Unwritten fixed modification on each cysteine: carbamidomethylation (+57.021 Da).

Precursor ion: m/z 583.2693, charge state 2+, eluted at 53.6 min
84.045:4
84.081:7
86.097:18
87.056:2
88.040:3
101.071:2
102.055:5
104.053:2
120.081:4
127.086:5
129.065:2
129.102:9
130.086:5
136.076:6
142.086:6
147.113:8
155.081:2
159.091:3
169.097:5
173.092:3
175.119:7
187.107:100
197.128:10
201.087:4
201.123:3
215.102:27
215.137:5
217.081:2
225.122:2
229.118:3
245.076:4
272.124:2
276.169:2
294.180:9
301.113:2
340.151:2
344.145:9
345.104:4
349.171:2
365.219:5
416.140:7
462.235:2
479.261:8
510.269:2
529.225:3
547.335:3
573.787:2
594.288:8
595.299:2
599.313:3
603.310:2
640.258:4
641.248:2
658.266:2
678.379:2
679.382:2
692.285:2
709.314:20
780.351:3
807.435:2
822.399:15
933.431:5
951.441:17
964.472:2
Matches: {"DVEIDDNAFK": "99%"}
Modified residues: none
Molecular formula: C50H76N12O20
Mass error: -5.0 ppm
Matched intensity: 74%
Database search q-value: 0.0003
Organism: Segatella baroniae
Residues the ladder does not order: D1-V2
Marked peaks: {"immonium E-H2O": 84.045, "immonium K-NH3": 84.081, "immonium L/I": 86.097, "immonium N": 87.056, "a1+": 88.040, "immonium E": 102.055, "immonium F": 120.081, "y1-H2O+": 129.102, "y1-NH3+": 130.086, "y1+": 147.113, "a2+": 187.107, "int(VE-CO)": 201.123, "b2+": 215.102, "int(VE)": 229.118, "y2-H2O+": 276.169, "y2+": 294.180, "int(DNA)": 301.113, "b3+": 344.145, "int(DDN)": 345.104, "y3+": 365.219, "int(DDNA)": 416.140, "y4-NH3+": 462.235, "y4+": 479.261, "y5+": 594.288, "y6-NH3+": 692.285, "y6+": 709.314, "y7+": 822.399, "y8-H2O+": 933.431, "y8+": 951.441}

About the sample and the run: Organism of origin: Segatella baroniae B14. Sample details: strain: B14; material: cells; medium: M2-B. Protease used: trypsin. The measurements used Q Exactive HF as the mass spectrometer and HCD for fragmentation.